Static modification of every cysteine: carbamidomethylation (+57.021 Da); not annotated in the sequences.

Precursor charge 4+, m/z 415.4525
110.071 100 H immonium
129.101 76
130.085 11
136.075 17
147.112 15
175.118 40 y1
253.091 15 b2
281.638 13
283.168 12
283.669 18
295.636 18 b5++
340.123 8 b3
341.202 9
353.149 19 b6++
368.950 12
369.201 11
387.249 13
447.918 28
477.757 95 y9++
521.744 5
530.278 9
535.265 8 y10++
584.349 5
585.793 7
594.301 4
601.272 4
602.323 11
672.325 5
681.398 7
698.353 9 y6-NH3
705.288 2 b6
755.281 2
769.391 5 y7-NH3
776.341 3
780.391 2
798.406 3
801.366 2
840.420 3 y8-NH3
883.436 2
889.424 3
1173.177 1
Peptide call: HDSLHDPAAPSRAER, 90%
Mods: none
Formula: C68H107N25O24
Theoretical neutral mass: 1657.7921 Da
Share of listed intensity explained: 51%
Cleavages seen: 5 of 14
Protein match: Ankyrin repeat and SAM domain-containing protein 1A (ANKS1A, Q92625)
Position in protein: 885-899
Organism: Homo sapiens

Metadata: Sample source (organism): Homo sapiens. Digestion of the proteins employed trypsin. The method of fragmentation was HCD.